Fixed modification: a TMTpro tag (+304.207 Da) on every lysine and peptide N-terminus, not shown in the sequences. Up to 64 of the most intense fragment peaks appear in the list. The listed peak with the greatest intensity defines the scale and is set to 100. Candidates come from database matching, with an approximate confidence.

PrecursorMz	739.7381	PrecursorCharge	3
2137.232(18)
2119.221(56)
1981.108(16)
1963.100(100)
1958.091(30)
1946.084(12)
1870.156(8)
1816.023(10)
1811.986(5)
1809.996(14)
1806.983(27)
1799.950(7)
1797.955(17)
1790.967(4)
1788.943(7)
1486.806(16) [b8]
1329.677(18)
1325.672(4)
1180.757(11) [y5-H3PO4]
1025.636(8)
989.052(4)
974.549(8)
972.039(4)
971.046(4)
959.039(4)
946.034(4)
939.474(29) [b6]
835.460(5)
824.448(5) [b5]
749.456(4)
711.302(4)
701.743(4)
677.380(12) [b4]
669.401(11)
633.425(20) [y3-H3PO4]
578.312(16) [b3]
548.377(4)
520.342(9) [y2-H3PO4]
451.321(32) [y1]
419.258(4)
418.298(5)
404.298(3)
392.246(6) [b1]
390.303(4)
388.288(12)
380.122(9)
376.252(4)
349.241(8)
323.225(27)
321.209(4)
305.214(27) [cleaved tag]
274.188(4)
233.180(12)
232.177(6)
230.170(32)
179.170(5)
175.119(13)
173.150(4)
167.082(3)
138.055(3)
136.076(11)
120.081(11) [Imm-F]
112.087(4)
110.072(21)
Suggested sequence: SGEVFDKDLS(ph)K, probability 0.99
Elemental formula: C77[13C]21H161N16[15N]6O32P; Calculated monoisotopic mass: 2216.1912 Da; Precursor mass error: +0.6 ppm; Cleavages seen: 7 of 10; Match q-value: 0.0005; Protein: Disheveled-associated activator of morphogenesis 1 (DAAM1, Q9Y4D1); Location: 1042-1052; Protein's organism: Homo sapiens; Observed mass: 2216.192 Da

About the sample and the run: Source species: Homo sapiens. Protease for the digest: trypsin. Recorded on Q Exactive HF-X. Where isotope peaks gave a fragment's charge, it was converted to its singly charged m/z.